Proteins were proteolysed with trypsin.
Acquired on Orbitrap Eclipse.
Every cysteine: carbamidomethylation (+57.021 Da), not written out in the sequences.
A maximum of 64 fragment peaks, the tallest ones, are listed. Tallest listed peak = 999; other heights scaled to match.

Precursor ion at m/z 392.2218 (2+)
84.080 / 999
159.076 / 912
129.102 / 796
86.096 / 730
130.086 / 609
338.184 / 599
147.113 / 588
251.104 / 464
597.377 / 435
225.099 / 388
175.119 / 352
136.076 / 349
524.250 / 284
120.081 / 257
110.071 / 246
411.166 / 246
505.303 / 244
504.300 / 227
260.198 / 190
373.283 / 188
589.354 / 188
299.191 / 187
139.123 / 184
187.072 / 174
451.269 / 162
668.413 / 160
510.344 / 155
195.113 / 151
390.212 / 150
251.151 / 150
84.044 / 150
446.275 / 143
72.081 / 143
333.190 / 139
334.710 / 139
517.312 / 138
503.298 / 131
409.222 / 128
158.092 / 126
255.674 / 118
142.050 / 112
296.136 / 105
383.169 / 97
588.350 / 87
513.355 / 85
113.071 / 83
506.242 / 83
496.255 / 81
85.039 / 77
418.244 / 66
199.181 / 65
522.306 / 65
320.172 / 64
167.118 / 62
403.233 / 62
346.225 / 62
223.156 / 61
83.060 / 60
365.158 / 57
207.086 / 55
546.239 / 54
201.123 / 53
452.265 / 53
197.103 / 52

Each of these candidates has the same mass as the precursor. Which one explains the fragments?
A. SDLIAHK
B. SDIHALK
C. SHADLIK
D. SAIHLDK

Choice C (SHADLIK). Matched ions (b and y): 1 for A, 3 for B, 7 for C and 4 for D.

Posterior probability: 95%
Annotation:
84.08  imm. K-17
129.10  y1-18
86.10  imm. L/I
130.09  y1-17
147.11  y1
225.10  b2
524.25  b5
110.07  imm. H
411.17  b4
260.20  y2
373.28  y3
296.14  b3
383.17  a4
506.24  b5-18
496.26  a5
207.09  b2-18
197.10  a2
Likely interfering peptide: KEQCLALGTR/3 at m/z 392.54, with y1 175.12, y3 333.19, y4 446.28, y5 517.31, b4 546.24